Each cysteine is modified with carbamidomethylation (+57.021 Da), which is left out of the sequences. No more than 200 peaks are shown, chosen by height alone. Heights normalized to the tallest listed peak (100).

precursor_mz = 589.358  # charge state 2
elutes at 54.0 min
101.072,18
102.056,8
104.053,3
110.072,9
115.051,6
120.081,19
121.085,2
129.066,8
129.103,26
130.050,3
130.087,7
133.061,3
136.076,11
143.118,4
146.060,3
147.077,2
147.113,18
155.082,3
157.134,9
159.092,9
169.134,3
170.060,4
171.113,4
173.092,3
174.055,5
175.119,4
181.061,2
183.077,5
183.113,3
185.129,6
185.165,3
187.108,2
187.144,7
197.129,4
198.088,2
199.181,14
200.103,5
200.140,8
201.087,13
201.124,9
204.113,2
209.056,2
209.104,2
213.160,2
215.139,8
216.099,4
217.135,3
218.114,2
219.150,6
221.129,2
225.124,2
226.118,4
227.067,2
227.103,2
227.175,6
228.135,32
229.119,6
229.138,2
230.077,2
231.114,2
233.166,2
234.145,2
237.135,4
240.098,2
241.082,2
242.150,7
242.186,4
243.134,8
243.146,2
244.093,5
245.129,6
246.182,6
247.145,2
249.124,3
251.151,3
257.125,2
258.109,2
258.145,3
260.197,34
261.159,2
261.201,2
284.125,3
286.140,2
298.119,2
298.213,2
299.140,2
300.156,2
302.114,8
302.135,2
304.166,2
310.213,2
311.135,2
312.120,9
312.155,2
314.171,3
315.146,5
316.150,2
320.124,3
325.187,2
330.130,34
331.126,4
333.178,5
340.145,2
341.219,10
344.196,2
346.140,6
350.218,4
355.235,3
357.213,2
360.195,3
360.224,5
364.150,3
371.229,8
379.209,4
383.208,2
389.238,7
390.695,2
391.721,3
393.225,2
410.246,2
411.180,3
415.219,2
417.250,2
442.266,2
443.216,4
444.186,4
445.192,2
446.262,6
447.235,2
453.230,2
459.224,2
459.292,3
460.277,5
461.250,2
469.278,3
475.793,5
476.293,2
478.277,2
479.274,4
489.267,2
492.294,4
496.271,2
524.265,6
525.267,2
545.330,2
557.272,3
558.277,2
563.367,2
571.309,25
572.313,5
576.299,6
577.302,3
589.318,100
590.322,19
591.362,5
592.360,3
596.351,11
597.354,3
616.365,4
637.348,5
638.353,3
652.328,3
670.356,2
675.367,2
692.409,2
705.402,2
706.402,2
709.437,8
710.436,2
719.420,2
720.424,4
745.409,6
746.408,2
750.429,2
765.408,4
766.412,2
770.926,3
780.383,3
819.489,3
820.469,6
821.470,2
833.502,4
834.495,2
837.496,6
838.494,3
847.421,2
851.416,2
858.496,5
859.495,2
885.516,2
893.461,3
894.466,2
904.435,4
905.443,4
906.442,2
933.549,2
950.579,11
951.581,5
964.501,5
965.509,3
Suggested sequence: (+43.01)-AILQIHVNKV (prob. 0.90)
Modified residues: carbamylation on the N-terminus
Share of listed intensity explained: 17%
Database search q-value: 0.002
Precursor neutral mass: 1176.701 Da
Order taken from the database: K9-V10
Annotated peaks: 228.135 (b2), 101.072 (immonium Q), 950.579 (y8), 596.351 (y5), 341.219 (b3), 110.072 (immonium H), 709.437 (y6), 200.140 (a2), 246.182 (y2), 115.051 (b1), 837.496 (y7), 820.469 (y7-NH3), 360.224 (y3), 951.581 (y8 M+1), 475.793 (y8++), 459.292 (y4), 597.354 (y5 M+1), 469.278 (b4), 838.494 (y7 M+1), 933.549 (y8-NH3), 229.138 (b2 M+1), 719.420 (b6), 710.436 (y6 M+1), 821.470 (y7-NH3 M+1), 442.266 (y4-NH3), 692.409 (y6-NH3), 476.293 (y8++ M+1)

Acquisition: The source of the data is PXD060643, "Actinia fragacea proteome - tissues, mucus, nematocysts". The sample was sourced from Actinia fragacea. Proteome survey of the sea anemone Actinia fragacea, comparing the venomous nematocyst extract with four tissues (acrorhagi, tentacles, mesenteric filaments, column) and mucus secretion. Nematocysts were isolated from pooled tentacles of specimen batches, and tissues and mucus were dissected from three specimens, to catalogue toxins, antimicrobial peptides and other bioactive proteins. Sample conditions: extract: SDT buffer protein extract, trypsin digest. Digest: trypsin. These are HCD spectra acquired on Q Exactive HF.